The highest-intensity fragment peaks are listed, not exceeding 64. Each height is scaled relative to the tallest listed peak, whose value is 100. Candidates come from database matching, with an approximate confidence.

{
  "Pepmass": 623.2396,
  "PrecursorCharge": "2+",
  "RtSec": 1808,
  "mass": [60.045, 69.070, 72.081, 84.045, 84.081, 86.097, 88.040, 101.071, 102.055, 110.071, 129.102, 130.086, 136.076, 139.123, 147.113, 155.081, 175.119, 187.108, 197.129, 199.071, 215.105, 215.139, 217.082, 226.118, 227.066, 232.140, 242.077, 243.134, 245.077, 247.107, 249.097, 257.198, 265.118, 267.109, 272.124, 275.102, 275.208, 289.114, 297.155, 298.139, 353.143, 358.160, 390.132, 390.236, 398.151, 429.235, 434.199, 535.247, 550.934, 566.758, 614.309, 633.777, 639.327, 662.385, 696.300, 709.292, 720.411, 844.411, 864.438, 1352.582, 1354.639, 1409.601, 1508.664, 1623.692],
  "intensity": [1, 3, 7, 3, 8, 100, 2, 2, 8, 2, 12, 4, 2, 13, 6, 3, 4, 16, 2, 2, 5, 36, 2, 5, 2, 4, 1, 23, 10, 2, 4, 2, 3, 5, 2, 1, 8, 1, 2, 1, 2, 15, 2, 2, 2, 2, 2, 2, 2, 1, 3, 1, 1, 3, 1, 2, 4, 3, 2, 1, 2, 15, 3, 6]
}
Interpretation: EYDEC(+71.04)TSDGR
Match confidence: high
Also possible: none found
Mods: propionamide on C5
Formula: C48H72N14O23S
Theoretical neutral mass: 1244.4615 Da
Share of listed intensity explained: 9%
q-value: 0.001
Residues the ladder does not order: E1-E4, S7-D8
Interpreted peaks: [(175.12, "y1"), (232.14, "y2"), (434.20, "y4"), (535.25, "y5"), (709.29, "y6"), (275.10, "b2-H2O"), (390.13, "b3-H2O"), (102.06, "a1"), (265.12, "a2"), (60.05, "imm S"), (84.05, "imm E-H2O"), (88.04, "imm D"), (136.08, "imm Y")]
Another precursor seems to contribute: IEDVGSDEEDDSGKDKK, charge 3, m/z 622.61; its peaks: y1 147.11, b2 243.13, y2 275.21, b3 358.16, y3 390.24, y6 662.39, y12 1352.58, y13 1409.60, y14 1508.66, y15 1623.69

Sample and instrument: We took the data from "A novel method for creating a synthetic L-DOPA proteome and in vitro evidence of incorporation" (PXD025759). The material is from Homo sapiens. Experimental condition: strain: SH-SY5Y; material: cell lysate tryptic digest (pooled, untreated cells); treatment: none (unconverted control digest); dose: none. Protein cleavage by trypsin. Source instrument: Q Exactive.